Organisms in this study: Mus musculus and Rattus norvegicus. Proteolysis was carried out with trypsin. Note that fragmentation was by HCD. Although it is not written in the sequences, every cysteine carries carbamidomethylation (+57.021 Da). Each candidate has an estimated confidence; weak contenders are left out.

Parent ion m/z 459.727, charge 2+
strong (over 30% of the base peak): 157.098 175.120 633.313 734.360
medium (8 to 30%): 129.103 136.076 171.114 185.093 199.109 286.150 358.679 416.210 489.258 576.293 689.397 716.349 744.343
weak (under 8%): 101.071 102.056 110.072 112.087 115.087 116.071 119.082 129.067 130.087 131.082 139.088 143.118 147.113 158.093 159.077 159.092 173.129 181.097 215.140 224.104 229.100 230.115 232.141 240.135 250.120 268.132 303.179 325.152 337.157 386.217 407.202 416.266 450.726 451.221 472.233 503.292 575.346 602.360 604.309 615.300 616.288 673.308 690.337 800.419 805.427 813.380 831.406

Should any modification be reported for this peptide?
No modification to report.

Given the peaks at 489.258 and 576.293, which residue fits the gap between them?
For a gap of 87.035, the match is serine (S), with residue mass 87.032.

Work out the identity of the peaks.
101.071 is immonium Q | 112.087 is immonium R-17 | 131.082 is int. TG-28 | 157.098 is a2 | 158.093 is y1-17 | 159.077 is int. TG | 159.092 is immonium W | 171.114 is int. PT-28 | 175.120 is y1 | 181.097 is int. PT-18 | 185.093 is b2 | 199.109 is int. PT | 268.132 is b3-18 | 286.150 is y2-17 | 303.179 is y2 | 325.152 is b4-18 | 358.679 is y6-18^2 | 407.202 is y7-18^2 | 416.210 is y7^2 | 450.726 is precursor-18^2 | 472.233 is y3-17 | 489.258 is y3 | 576.293 is y4 | 615.300 is y5-18 | 616.288 is y5-17 | 633.313 is y5 | 716.349 is y6-18 | 734.360 is y6 | 831.406 is y7

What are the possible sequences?
#1 SPTGSWQR (confident)

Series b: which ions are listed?
b2.